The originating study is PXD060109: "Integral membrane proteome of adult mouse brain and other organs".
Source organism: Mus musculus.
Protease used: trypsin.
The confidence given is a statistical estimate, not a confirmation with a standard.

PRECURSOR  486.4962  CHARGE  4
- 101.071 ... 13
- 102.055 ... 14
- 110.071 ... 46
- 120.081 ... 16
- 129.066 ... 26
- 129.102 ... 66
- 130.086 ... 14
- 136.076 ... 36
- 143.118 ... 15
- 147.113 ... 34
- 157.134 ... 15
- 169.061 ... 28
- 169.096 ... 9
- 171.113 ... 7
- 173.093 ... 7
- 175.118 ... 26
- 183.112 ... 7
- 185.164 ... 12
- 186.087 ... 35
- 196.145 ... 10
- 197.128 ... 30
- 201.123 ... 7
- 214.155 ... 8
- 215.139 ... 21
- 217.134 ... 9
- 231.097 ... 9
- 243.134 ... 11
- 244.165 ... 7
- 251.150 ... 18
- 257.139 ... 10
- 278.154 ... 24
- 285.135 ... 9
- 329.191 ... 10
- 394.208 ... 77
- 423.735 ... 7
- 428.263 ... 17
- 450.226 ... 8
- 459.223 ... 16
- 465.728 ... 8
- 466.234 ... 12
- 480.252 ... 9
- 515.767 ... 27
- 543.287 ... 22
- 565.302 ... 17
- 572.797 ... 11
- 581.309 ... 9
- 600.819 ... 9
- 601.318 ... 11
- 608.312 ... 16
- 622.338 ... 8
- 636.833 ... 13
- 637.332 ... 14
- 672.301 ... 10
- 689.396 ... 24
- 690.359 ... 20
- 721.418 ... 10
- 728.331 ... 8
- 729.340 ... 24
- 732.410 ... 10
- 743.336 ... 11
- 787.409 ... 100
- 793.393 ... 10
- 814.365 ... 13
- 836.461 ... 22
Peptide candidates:
* RQEEEAAVLEAGEEARR	0.90
Molecular formula: C78H131N27O31 | Calculated mass: 1941.9504 Da | Precursor mass error: +2.7 ppm | Cleavages seen: 6 of 16 | Protein's organism: Mus musculus | Order taken from the database: R1-E5, E10-R16
Ions assigned:
Imm-Q 101.07
Imm-E 102.06
y1 175.12
y8-H2O 2+ 450.23
y8 2+ 459.22
y9 2+ 515.77
y10 2+ 565.30
y11 2+ 600.82
y11 2+ isotope 601.32
b5 672.30
b6 743.34
b7 814.37